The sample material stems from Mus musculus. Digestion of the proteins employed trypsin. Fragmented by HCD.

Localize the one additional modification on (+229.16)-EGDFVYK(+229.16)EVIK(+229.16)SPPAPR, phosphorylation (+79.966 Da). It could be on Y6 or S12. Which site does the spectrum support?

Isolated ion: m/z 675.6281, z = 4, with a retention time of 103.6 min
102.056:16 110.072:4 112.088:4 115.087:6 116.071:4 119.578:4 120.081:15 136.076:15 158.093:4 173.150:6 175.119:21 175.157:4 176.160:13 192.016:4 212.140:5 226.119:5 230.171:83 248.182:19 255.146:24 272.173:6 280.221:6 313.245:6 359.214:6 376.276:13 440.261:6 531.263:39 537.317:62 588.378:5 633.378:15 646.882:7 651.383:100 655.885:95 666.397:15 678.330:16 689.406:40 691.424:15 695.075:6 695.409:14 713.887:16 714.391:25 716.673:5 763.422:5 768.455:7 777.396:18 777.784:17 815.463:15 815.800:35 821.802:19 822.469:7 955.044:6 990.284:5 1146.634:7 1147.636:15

The site is S12: (+229.16)-EGDFVYK(+229.16)EVIK(+229.16)S(+79.97)PPAPR. S12 fits b8(2+) at 713.887 and b9(2+) at 763.422; the alternative, Y6, fails to.

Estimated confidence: 0.99
Identified fragments: 175.12 (y1); 272.17 (y2); 440.26 (y4); 537.32 (y5); 359.21 (b1); 531.26 (b3); 678.33 (b4); 777.40 (b5); 713.89 (b8(2+)); 763.42 (b9(2+)); 158.09 (y1-NH3); 255.15 (y2-NH3); 588.38 (y9-H3PO4(2+)); 102.06 (imm. E); 112.09 (imm. R-NH3); 120.08 (imm. F); 136.08 (imm. Y); 230.17 (intact tag); 714.39 (b8(2+) iso1)